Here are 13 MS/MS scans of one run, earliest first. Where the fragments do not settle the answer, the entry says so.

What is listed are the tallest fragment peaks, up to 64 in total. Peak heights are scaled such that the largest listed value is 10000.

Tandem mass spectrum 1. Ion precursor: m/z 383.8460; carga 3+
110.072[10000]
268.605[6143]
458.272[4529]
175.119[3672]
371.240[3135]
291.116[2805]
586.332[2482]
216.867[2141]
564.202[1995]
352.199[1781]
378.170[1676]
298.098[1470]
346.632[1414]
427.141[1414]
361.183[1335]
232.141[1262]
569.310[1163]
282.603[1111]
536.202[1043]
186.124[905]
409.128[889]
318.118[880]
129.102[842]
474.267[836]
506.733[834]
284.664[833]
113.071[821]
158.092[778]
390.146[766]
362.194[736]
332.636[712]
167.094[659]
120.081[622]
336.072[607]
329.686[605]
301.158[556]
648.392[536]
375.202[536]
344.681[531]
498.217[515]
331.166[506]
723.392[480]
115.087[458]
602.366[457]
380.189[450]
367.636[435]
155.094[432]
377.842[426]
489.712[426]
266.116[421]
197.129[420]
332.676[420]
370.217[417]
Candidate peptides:
- HC(cam)EHQSPVR, secure, 99%
Share of listed intensity explained: 60%; Source protein: Ubiquitin carboxyl-terminal hydrolase 30 (USP30, Q70CQ3)
Assignments: 110.072 [immonium H], 458.272 [y4], 175.119 [y1], 371.240 [y3], 586.332 [y5], 564.202 [b4], 378.170 [p-NH3^3+], 298.098 [b2], 346.632 [b5^2+], 427.141 [b3], 569.310 [y5-NH3], 282.603 [b4^2+], 536.202 [a4], 186.124 [y3^2+], 409.128 [b3-H2O], 506.733 [y8^2+], 284.664 [y5-H2O^2+], 158.092 [y1-NH3], 390.146 [b6^2+], 362.194 [y6^2+], 498.217 [y8-NH3^2+], 723.392 [y6], 377.842 [p-H2O^3+], 197.129 [internal PV]

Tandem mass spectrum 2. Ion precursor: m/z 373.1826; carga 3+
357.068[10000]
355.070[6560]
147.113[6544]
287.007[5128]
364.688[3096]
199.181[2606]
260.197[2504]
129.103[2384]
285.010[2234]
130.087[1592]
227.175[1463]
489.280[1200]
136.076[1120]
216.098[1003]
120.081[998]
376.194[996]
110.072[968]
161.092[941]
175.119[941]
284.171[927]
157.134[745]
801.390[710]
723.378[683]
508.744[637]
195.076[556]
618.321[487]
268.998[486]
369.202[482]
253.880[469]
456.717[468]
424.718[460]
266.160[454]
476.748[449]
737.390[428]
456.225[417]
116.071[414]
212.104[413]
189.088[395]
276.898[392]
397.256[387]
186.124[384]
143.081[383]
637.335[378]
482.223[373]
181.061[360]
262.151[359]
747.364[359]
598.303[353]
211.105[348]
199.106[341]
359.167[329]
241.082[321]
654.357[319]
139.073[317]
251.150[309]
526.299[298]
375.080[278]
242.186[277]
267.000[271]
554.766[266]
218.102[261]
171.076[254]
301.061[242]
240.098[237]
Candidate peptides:
- TSQM(ox)QELHK, secure, 99%
Share of listed intensity explained: 27%; Source protein: U4/U6 small nuclear ribonucleoprotein Prp4 (PRPF4, O43172)
Assignments: 147.113 [y1], 129.103 [y1-H2O], 130.087 [y1-NH3], 110.072 [immonium H], 161.092 [a2], 284.171 [y2], 801.390 [y6], 508.744 [y8^2+], 456.717 [y7-NH3^2+], 266.160 [y2-H2O], 476.748 [y8-CH4SO^2+], 737.390 [y6-CH4SO], 456.225 [y7-H2O^2+], 189.088 [b2], 397.256 [y3], 637.335 [y5-NH3], 654.357 [y5], 526.299 [y4], 171.076 [b2-H2O]

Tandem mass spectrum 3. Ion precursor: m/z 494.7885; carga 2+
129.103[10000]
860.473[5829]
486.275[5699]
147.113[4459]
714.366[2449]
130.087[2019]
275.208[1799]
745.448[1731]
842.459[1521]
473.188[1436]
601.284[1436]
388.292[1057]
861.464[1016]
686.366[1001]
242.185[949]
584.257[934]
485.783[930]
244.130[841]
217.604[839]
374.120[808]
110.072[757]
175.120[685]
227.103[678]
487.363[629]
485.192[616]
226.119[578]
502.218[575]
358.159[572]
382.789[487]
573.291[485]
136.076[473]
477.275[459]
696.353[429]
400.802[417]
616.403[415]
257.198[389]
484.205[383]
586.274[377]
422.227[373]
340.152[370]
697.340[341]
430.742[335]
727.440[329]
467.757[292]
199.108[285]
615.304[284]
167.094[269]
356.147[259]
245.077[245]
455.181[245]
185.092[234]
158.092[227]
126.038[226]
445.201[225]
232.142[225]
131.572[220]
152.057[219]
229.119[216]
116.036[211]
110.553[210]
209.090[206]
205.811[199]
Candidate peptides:
- KDEEVLKK, secure, 99%
Share of listed intensity explained: 84%
Assignments: 129.103 [y1-H2O], 860.473 [y7], 486.275 [p-NH3^2+], 147.113 [y1], 714.366 [b6], 130.087 [y1-NH3], 275.208 [y2], 745.448 [y6], 842.459 [b7], 473.188 [internal DEEV], 601.284 [b5], 388.292 [y3], 242.185 [internal LK], 584.257 [b5-NH3], 485.783 [p-H2O^2+], 244.130 [b2], 374.120 [internal DEE], 227.103 [b2-NH3], 487.363 [y4], 485.192 [b4-NH3], 226.119 [b2-H2O], 502.218 [b4], 358.159 [internal EEV], 573.291 [a5], 696.353 [b6-H2O], 616.403 [y5], 257.198 [y2-H2O], 484.205 [b4-H2O], 422.227 [y7-NH3^2+], 340.152 [internal EEV-H2O], 697.340 [b6-NH3], 430.742 [y7^2+], 727.440 [y6-H2O], 356.147 [b3-NH3], 245.077 [internal DE], 229.119 [internal EV]

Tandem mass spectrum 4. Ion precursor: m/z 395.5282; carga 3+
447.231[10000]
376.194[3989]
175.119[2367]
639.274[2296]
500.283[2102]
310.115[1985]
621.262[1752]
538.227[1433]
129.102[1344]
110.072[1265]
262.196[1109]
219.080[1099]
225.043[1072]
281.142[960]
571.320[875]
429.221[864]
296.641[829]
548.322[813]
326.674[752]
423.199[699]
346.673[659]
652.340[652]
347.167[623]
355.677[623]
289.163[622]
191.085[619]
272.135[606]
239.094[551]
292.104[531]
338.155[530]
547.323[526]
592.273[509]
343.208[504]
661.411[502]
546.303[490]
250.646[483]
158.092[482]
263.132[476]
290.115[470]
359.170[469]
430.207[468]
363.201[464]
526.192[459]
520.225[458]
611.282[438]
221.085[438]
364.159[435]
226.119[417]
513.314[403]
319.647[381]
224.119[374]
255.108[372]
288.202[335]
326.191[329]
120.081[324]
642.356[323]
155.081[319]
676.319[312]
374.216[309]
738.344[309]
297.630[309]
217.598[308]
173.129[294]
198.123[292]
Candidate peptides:
- DFLAVM(ox)TDTR, uncertain, 60%
Assignments: 447.231 [b4], 376.194 [b3], 175.119 [y1], 639.274 [y5], 621.262 [y5-H2O], 429.221 [b4-H2O], 546.303 [b5], 158.092 [y1-NH3], 120.081 [immonium F], 738.344 [y6]

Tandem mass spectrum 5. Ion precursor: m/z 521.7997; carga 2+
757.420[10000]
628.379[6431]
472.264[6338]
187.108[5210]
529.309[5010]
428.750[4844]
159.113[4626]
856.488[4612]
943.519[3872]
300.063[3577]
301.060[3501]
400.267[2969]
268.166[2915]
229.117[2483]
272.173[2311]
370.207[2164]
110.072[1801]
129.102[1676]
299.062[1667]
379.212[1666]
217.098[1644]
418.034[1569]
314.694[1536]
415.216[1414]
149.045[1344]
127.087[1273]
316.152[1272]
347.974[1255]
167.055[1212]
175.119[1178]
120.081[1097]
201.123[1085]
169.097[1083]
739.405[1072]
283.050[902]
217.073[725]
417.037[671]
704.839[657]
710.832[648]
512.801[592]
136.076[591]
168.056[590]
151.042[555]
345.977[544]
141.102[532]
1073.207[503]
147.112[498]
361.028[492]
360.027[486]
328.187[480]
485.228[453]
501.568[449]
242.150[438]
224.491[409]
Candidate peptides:
- VSVEVEKPR, secure, 99%
Share of listed intensity explained: 70%; Source protein: Ketohexokinase (KHK, P50053)
Assignments: 757.420 [y6], 628.379 [y5], 472.264 [y8^2+], 187.108 [b2], 529.309 [y4], 428.750 [y7^2+], 159.113 [a2], 856.488 [y7], 943.519 [y8], 400.267 [y3], 268.166 [b3-H2O], 229.117 [internal VE], 272.173 [y2], 370.207 [y6-H2O^2+], 379.212 [y6^2+], 314.694 [y5^2+], 415.216 [b4], 316.152 [internal SVE], 175.119 [y1], 201.123 [internal VE-CO], 169.097 [b2-H2O], 739.405 [y6-H2O], 328.187 [internal VEV]

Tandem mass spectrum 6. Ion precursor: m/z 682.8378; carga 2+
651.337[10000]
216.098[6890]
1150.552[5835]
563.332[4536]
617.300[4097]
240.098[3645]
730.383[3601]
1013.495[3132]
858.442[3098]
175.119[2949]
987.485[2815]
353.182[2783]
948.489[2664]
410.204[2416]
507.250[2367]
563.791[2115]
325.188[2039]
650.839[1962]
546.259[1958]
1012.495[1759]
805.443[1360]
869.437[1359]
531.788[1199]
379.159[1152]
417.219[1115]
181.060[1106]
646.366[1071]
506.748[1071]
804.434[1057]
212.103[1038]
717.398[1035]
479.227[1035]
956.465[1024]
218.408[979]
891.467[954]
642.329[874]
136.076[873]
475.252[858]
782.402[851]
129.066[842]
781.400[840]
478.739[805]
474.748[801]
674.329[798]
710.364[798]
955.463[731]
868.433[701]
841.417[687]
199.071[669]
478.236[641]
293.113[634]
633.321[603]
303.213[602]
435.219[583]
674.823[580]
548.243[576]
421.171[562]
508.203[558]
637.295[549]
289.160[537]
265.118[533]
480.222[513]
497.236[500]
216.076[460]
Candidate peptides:
- (pyro)-QQIGSSAM(ox)PYKR, secure, 99%
Share of listed intensity explained: 38%; Source protein: Adenylosuccinate lyase (ADSL, P30566)
Assignments: 563.332 [y4], 240.098 [b2], 175.119 [y1], 353.182 [b3], 948.489 [y9-CH4SO], 410.204 [b4], 325.188 [a3], 650.839 [p-CH4SO^2+], 1012.495 [y9], 646.366 [y5-CH4SO], 506.748 [y9^2+], 804.434 [y7-CH4SO], 212.103 [a2], 479.227 [b5-H2O], 891.467 [y8-CH4SO], 136.076 [immonium Y], 475.252 [y9-CH4SO^2+ 13C], 782.402 [y6 13C], 781.400 [y6], 474.748 [y9-CH4SO^2+], 674.329 [p-NH3^2+], 710.364 [y5], 955.463 [y8], 868.433 [y7], 478.236 [y8^2+], 303.213 [y2], 637.295 [b7-H2O], 497.236 [b5]

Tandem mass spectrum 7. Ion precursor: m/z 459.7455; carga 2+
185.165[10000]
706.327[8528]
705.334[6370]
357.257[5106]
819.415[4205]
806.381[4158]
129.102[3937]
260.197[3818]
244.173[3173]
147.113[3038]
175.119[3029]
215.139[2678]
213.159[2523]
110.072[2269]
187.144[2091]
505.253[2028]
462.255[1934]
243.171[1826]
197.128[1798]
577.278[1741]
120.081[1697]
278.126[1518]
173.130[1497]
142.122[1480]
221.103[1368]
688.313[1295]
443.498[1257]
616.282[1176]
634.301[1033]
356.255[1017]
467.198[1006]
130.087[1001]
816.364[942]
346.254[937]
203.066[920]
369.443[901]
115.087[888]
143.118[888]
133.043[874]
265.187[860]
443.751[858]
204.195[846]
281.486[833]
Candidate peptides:
- VLEDSDLK, probable, 95%
Share of listed intensity explained: 45%; Source protein: Endoplasmic reticulum chaperone BiP (HSPA5, P11021)
Assignments: 185.165 [a2], 706.327 [y6], 819.415 [y7], 129.102 [y1-H2O], 260.197 [y2], 147.113 [y1], 213.159 [b2], 462.255 [y4], 243.171 [y2-NH3], 577.278 [y5], 688.313 [y6-H2O], 130.087 [y1-NH3], 203.066 [internal DS]

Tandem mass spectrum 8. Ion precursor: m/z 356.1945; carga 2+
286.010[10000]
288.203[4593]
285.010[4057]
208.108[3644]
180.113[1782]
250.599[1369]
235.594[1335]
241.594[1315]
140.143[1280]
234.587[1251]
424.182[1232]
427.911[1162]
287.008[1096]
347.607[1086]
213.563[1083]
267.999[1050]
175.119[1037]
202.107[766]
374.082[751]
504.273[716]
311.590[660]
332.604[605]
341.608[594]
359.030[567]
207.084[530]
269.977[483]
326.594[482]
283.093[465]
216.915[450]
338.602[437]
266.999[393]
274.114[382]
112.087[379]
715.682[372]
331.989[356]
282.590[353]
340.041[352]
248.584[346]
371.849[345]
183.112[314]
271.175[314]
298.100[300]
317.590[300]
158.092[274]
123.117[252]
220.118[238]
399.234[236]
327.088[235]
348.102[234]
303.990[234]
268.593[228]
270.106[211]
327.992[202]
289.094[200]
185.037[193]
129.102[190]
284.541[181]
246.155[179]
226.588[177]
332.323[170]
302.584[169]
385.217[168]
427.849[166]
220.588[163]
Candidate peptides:
- DGPPGLR, uncertain, 60%
Assignments: 288.203 [y2], 424.182 [b5], 175.119 [y1], 112.087 [immonium R-NH3], 271.175 [y2-NH3], 158.092 [y1-NH3], 270.106 [b3]

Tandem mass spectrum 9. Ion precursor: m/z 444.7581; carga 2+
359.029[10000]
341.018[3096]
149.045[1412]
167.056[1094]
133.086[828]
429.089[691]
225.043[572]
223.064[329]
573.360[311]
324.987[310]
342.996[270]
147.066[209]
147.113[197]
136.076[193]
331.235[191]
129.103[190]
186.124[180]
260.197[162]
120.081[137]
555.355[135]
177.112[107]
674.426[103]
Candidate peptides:
- ESVELALK, probable, 90%
Share of listed intensity explained: 6%; Source protein: 17S U2 SnRNP complex component HTATSF1 (HTATSF1, O43719)
Assignments: 573.360 [y5], 147.113 [y1], 331.235 [y3], 129.103 [y1-H2O], 260.197 [y2], 555.355 [y5-H2O]

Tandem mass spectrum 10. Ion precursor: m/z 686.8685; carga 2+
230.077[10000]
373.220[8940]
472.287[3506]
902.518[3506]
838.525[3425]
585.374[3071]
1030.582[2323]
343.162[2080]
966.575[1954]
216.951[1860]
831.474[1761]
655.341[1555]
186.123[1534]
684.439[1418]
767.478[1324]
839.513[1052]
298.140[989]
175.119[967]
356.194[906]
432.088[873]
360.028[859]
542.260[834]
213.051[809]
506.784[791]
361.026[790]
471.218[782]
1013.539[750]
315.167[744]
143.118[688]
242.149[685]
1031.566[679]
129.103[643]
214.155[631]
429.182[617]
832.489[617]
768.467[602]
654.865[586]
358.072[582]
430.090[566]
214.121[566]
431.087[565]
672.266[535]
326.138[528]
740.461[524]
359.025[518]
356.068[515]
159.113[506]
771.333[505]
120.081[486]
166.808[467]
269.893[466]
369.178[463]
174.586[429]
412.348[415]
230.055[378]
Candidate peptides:
- DNIQAM(ox)VIVPTR, secure, 99%
Share of listed intensity explained: 67%; Source protein: Probable ATP-dependent RNA helicase DDX6 (DDX6, P26196)
Assignments: 230.077 [b2], 373.220 [y3], 472.287 [y4], 902.518 [y8], 585.374 [y5], 1030.582 [y9], 343.162 [b3], 966.575 [y9-CH4SO], 831.474 [y7], 684.439 [y6], 767.478 [y7-CH4SO], 175.119 [y1], 356.194 [y3-NH3], 542.260 [b5], 213.051 [b2-NH3], 506.784 [y9-H2O^2+], 471.218 [b4], 1013.539 [y9-NH3], 315.167 [a3], 242.149 [internal IQ], 214.155 [internal IQ-CO], 654.865 [p-CH4SO^2+], 672.266 [b6-NH3], 326.138 [b3-NH3], 771.333 [b7-NH3]

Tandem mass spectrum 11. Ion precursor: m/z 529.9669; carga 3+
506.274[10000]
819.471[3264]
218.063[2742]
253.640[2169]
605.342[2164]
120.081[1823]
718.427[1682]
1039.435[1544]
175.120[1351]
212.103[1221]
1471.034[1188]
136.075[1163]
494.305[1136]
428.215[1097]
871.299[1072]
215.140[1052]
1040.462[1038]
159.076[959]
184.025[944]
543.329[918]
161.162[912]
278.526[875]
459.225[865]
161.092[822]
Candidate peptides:
- GTAEPITVTIVPAYR, probable, 90%
Share of listed intensity explained: 60%; Source protein: 2'-5'-oligoadenylate synthase-like protein (OASL, Q15646)
Assignments: 506.274 [y4], 819.471 [y7], 253.640 [y4^2+], 605.342 [y5], 718.427 [y6], 175.120 [y1], 212.103 [b3-H2O], 136.075 [immonium Y], 215.140 [internal IT], 159.076 [b2]

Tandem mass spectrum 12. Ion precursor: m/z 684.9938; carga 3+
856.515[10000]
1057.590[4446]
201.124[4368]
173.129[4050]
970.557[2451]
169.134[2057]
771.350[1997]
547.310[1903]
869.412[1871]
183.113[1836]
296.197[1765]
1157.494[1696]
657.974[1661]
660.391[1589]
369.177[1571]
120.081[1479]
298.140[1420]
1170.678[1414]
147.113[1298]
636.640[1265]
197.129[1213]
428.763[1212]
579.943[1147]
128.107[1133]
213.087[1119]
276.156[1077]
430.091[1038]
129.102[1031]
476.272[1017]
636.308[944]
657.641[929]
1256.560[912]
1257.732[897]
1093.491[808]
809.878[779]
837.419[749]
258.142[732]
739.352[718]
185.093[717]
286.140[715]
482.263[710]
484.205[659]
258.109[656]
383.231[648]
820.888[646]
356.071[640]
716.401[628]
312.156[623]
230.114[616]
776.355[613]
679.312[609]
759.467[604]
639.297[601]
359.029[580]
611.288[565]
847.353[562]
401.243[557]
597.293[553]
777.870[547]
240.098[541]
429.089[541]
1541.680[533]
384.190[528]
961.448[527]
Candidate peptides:
- VTDPVGDIVSFM(ox)HSFEEK, secure, 99%
Share of listed intensity explained: 39%; Source protein: FAS-associated factor 2 (FAF2, Q96CS3)
Assignments: 201.124 [b2], 173.129 [a2], 771.350 [y13^2+], 869.412 [y15^2+], 183.113 [b2-H2O], 1157.494 [y9], 369.177 [internal DPVG], 120.081 [immonium F], 298.140 [b3-H2O], 147.113 [y1], 579.943 [y15^3+], 276.156 [y2], 129.102 [y1-H2O], 1256.560 [y10], 1093.491 [y9-CH4SO], 258.142 [y2-H2O], 739.352 [y13-CH4SO^2+], 286.140 [internal GDI], 482.263 [internal PVGDI], 820.888 [y14^2+], 312.156 [internal DPV], 776.355 [y6], 679.312 [p-NH3^3+], 639.297 [y5]

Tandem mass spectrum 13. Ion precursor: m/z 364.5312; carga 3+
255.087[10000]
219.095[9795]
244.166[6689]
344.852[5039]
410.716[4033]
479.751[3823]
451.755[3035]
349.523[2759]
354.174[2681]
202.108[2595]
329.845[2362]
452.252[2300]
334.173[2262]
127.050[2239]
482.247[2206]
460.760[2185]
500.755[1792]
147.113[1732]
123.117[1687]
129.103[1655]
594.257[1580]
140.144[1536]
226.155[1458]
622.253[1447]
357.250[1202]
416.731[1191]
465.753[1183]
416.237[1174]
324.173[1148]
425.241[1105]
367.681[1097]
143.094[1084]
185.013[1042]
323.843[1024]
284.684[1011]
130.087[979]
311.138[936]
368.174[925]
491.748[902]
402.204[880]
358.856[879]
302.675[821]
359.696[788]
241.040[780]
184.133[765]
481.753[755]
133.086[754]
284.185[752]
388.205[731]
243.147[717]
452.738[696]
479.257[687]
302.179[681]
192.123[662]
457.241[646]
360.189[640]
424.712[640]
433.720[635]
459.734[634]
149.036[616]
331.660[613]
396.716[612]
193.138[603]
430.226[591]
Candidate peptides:
- SHPDNAIPIK, outside chance, 30%
- DVFEFPLPK, outside chance, 15%
The evidence is split between these peptides.
Assignments (top candidate): 219.095 [b4^2+], 147.113 [y1], 129.103 [y1-H2O], 622.253 [b6], 357.250 [y3], 425.241 [y8-H2O^2+], 130.087 [y1-NH3], 368.174 [b7^2+], 358.856 [p-NH3^3+]

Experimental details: Sample from Homo sapiens. Protein cleavage by trypsin. The peptide ions were fragmented by HCD; the mass spectrometer was Q Exactive.